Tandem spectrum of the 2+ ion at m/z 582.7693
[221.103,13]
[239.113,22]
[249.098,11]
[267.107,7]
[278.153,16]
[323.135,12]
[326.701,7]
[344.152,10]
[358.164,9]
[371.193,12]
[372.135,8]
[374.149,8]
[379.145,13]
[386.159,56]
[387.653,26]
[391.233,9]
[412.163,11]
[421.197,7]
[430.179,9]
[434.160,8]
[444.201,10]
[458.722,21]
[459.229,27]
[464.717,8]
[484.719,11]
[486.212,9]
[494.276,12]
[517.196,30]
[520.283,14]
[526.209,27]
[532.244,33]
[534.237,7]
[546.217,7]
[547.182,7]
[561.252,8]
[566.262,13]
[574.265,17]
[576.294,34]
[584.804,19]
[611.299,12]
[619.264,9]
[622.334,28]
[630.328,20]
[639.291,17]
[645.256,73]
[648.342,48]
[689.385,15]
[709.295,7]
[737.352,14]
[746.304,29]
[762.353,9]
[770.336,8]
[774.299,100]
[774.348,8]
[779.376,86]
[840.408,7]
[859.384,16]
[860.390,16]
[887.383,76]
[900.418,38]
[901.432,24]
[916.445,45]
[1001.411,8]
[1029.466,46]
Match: [-17.0265]-QHHMQELMK
Assignment confidence: high
Close rivals: n/a
Modified residues: cyclisation to pyroglutamate on the N-terminus; Calculated monoisotopic mass: 1163.5216 Da; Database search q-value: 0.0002
Annotated peaks: {"221.103": "a(2)", "249.098": "b(2)", "278.153": "y(2)", "323.135": "b(5)(2+)", "358.164": "a(3)", "371.193": "int QEL", "379.145": "b(6)-NH3(2+)", "386.159": "b(3)", "387.653": "b(6)(2+)", "391.233": "y(3)", "444.201": "b(7)(2+)", "458.722": "y(7)(2+)", "517.196": "b(4)", "520.283": "y(4)", "526.209": "int HMQE", "574.265": "prec-NH3(2+)", "630.328": "y(5)-H2O", "645.256": "b(5)", "648.342": "y(5)", "746.304": "a(6)", "762.353": "y(6)-NH3", "774.299": "b(6)", "779.376": "y(6)", "859.384": "a(7)", "860.390": "a(7)+i", "887.383": "b(7)", "916.445": "y(7)", "1001.411": "b(8)-NH3"}

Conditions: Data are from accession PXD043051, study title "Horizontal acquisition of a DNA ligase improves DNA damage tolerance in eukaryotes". Organism: Adineta vaga. Recorded for this sample: material: whole animal soluble protein extract. Proteins were proteolysed with trypsin. Which instrument? timsTOF Pro.